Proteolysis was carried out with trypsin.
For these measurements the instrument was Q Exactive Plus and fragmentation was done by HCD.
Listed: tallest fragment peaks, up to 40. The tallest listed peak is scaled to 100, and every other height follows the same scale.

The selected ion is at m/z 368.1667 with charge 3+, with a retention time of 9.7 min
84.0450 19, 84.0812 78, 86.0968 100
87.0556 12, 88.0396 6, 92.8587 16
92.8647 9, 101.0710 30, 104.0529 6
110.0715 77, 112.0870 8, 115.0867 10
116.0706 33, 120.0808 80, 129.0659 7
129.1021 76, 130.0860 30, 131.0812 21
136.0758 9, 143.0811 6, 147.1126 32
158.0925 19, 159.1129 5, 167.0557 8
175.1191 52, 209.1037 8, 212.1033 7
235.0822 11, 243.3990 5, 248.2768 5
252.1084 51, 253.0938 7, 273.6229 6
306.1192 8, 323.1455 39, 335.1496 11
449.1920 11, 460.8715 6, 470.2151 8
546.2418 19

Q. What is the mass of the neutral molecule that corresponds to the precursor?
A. 1101.478 Da, which is the difference m/z − 1.00728 multiplied by 3.

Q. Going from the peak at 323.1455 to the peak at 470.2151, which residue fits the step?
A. With a residue mass of 147.0684, phenylalanine (F) matches the gap of 147.0696.

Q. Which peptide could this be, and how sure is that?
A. NHAFSPNC[+57.0215]R
Confidence: 99%

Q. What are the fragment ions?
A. 175.1191 = y1 | 335.1496 = y2 | 449.1920 = y3 | 546.2418 = y4 | 273.6229 = y4(2+) | 252.1084 = b2 | 323.1455 = b3 | 470.2151 = b4 | 158.0925 = y1-17 | 235.0822 = b2-17 | 306.1192 = b3-17 | 87.0556 = a1 | 209.1037 = int(HA) | 212.1033 = int(PN) | 110.0715 = imm(H) | 112.0870 = imm(R-17) | 120.0808 = imm(F)

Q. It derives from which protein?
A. Uncharacterized protein (LMG27198_20050, A0A9W6GTY1, Methylocystis echinoides), residues 138 to 146 (shared; other genes: 2).

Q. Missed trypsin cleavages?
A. None present.